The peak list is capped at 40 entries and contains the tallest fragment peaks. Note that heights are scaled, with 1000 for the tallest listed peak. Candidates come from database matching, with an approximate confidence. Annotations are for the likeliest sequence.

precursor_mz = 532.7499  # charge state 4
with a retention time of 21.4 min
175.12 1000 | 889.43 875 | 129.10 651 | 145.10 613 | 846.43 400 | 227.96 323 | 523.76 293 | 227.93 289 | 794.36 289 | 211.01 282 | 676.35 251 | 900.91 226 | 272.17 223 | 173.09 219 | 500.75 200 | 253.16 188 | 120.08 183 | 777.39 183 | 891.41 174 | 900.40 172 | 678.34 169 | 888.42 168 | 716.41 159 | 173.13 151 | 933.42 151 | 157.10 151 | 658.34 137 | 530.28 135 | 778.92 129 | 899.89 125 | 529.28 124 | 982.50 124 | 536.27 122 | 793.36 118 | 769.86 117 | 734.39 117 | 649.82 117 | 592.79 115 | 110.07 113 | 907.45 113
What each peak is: {"110.07": "immonium H", "145.10": "a_2", "173.09": "b_2", "175.12": "y_1", "592.79": "y_9 2+", "649.82": "y_10 2+", "716.41": "y_6", "769.86": "y_12-NH3 2+", "900.40": "y_14 2+", "900.91": "y_14 2+ iso1", "982.50": "y_8"}
Candidates:
#1 TAGVDEQENW(ox)HEGKENIR | 40%
#2 something unlisted | 60%
Observed mass: 2126.970 Da

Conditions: Species listed for the study: Mus musculus and Heterocephalus glaber. The study asks how naked mole-rat hearts handle glycogen under anoxia and whether amylase protein is present in naked mole-rat and mouse organs. Heart, liver and brain homogenates from both species were separated by SDS-PAGE, and bands in the expected amylase size ranges were excised and analysed by proteomics to verify amylase. Digestion of the proteins employed trypsin. Spectra from Orbitrap Exploris 480, fragmentation method HCD.